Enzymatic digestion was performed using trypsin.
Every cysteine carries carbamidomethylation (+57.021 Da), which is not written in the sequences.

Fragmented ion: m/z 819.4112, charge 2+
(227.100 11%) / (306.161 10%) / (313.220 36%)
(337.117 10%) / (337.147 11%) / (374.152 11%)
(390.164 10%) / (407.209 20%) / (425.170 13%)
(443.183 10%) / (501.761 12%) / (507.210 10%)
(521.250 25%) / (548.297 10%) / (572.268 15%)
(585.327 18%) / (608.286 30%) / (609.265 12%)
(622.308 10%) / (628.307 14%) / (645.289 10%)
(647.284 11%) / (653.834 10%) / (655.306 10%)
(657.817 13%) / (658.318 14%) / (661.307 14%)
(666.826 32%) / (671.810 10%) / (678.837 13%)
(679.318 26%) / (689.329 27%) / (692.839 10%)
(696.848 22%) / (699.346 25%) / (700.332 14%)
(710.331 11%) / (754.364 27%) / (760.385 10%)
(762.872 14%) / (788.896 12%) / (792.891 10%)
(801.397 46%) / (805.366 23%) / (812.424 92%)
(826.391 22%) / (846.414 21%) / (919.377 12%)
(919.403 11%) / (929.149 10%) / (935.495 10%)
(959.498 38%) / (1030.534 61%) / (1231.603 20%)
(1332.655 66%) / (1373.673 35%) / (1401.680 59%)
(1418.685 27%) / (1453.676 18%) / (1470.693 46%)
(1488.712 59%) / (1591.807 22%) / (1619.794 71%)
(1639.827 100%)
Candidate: IAKPECIFASNTSSL
Estimated probability: 0.99
Molecular formula: C71H116N18O24S
Bonds covered: 11 of 14
Observed mass: 1636.808 Da
Stretches of unproven order: P4-C6, S14-L15
Ions assigned: 812.42 b_7; 1332.66 b_12; 1030.53 b_9; 1401.68 b_13-H2O; 1488.71 b_14-H2O; 959.50 b_8; 313.22 b_3; 666.83 b_12^2+; 608.29 y_6; 754.36 y_14-NH3^2+; 679.32 y_7; 521.25 y_5; 699.35 b_6; 826.39 y_8; 1231.60 b_11; 407.21 y_4; 1453.68 y_13; 661.31 y_7-H2O; 658.32 b_12-NH3^2+; 762.87 y_14^2+; 657.82 b_12-H2O^2+; 227.10 internal PE; 710.33 b_13^2+; 647.28 internal PECIF; 306.16 y_3